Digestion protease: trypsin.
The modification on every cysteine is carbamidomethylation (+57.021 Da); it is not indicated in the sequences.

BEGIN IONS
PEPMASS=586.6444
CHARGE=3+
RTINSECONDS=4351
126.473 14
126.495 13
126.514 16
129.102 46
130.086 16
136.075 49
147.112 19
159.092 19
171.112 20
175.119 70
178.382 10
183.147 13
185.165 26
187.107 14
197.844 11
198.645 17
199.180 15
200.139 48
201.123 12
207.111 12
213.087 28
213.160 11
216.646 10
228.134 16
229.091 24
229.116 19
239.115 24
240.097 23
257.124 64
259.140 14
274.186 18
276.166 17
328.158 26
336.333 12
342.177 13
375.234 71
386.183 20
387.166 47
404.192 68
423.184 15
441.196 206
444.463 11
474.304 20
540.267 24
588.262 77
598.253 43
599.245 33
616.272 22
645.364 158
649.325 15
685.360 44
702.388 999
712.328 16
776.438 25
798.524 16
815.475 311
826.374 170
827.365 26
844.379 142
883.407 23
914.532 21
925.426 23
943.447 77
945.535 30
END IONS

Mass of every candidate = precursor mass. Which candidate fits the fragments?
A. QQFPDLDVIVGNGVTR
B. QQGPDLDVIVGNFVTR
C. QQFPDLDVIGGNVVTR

Candidate C: QQFPDLDVIGGNVVTR. Matched ions (b and y): 11 for A, 4 for B and 13 for C.

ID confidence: confident
Peak annotations: 171.112 internal IG, 175.119 y1, 185.165 internal VI-CO, 201.123 internal VT, 213.087 internal PD, 213.160 internal VI, 228.134 internal IGG, 229.091 internal GGN, 229.116 internal DL, 239.115 b2-H2O, 240.097 b2-NH3, 257.124 b2, 259.140 y2-NH3, 276.166 y2, 328.158 internal GGNV, 342.177 internal IGGN, 375.234 y3, 386.183 b3-H2O, 387.166 b3-NH3, 404.192 b3, 441.196 internal PDLD, 474.304 y4, 540.267 internal PDLDV, 598.253 b5-H2O, 599.245 b5-NH3, 616.272 b5, 645.364 y6, 685.360 y7-NH3, 702.388 y7, 712.328 b6-NH3, 815.475 y8, 826.374 b7-H2O, 844.379 b7, 914.532 y9, 943.447 b8